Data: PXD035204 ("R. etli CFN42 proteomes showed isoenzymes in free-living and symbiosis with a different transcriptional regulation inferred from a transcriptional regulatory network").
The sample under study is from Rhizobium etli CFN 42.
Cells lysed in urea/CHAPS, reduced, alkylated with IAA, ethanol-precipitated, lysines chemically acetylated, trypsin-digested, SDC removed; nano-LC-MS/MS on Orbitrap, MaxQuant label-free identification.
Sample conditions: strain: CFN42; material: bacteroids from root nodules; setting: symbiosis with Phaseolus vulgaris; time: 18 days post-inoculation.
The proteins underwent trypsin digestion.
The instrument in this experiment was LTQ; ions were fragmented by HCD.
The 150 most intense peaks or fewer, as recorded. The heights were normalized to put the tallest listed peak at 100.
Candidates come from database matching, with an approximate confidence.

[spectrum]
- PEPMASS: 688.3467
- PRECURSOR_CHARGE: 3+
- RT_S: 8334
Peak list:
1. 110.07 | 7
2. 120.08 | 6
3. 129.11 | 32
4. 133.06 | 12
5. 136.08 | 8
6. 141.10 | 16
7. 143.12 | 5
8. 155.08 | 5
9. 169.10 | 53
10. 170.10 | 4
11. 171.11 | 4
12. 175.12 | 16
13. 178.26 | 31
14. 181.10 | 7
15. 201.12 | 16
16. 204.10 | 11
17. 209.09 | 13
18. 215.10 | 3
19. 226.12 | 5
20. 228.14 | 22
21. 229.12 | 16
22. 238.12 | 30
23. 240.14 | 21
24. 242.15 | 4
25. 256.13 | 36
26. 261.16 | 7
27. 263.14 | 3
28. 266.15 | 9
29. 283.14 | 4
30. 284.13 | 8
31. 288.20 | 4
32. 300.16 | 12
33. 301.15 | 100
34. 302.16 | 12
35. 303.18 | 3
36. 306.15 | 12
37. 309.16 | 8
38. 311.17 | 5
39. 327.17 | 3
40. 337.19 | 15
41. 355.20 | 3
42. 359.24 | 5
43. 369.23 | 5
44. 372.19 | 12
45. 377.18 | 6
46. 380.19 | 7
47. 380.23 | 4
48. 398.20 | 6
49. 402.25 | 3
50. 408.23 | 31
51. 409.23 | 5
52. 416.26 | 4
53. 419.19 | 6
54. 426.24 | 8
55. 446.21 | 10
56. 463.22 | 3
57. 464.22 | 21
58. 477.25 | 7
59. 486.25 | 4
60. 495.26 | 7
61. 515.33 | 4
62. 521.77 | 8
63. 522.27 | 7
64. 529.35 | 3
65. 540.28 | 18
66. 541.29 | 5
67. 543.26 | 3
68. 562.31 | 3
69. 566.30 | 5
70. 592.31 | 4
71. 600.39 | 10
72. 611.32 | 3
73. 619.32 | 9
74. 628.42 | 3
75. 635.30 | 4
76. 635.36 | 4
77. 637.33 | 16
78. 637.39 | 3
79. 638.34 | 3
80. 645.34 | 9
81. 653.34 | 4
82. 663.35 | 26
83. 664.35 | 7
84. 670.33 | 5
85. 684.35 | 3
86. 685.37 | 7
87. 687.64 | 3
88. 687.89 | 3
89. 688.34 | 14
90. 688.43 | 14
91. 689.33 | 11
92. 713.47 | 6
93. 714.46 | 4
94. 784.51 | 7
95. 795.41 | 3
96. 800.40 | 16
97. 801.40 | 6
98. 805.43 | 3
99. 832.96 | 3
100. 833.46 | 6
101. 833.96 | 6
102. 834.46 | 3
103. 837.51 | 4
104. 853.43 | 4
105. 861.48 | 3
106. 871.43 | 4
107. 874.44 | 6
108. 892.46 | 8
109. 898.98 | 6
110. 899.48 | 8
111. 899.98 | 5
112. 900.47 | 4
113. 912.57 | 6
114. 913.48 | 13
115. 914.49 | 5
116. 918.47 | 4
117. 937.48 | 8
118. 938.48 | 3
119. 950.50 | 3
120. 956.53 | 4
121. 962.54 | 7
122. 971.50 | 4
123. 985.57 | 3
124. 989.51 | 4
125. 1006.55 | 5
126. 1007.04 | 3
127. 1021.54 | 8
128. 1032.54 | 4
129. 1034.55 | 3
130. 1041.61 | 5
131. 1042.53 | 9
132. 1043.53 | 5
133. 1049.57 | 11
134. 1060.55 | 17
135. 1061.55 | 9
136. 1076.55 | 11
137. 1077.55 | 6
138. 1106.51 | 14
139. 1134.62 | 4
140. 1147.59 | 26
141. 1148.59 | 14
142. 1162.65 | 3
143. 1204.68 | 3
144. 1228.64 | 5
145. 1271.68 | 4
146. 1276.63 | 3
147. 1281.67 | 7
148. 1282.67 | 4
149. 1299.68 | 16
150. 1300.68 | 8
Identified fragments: 133.06 = y1 | 204.10 = y2 | 301.15 = y3 | 372.19 = y4 | 540.28 = y6 | 611.32 = y7 | 937.48 = y11 | 209.09 = b2 | 306.15 = b3 | 377.18 = b4 | 464.22 = b5 | 800.40 = b9 | 871.43 = b10 | 283.14 = y3-H2O | 284.13 = y3-NH3 | 446.21 = b5-H2O | 543.26 = b6-H2O | 853.43 = b10-H2O | 181.10 = a2 | 226.12 = APG internal | 238.12 = PAS-H2O internal | 240.14 = PAA internal | 256.13 = PAS internal | 266.15 = PPA internal | 311.17 = PAAA internal | 327.17 = APGT internal | 337.19 = PPAA internal | 398.20 = PGATA internal | 408.23 = PPAAA internal | 495.26 = PGATAP internal | 302.16 = y3 M+1 | 409.23 = PPAAA internal M+1 | 541.29 = y6 M+1 | 801.40 = b9 M+1 | 938.48 = y11 M+1
ID: [-17.0265]-QPPASPPAAAPGTPGATAPAAPAN (confidence 0.99)
Mods: cyclisation to pyroglutamate on the N-terminus; Formula: C91H139N25O30; Theoretical neutral mass: 2062.0120 Da; Precursor error: +3.1 ppm; From protein: Protein HflC (hflC, Q2K6H1); Organism: Rhizobium etli; Order not shown by the fragments: Q1-P2, P6-A9, P11-T13, P14-T17, P19-A20
Likely co-fragmented peptide: GLAVM[+15.9949]DVAAVALAR, charge 2, m/z 686.89; its peaks: 171.11 = b2 | 175.12 = y1 | 242.15 = b3 | 359.24 = y3 | 529.35 = y5 | 600.39 = y6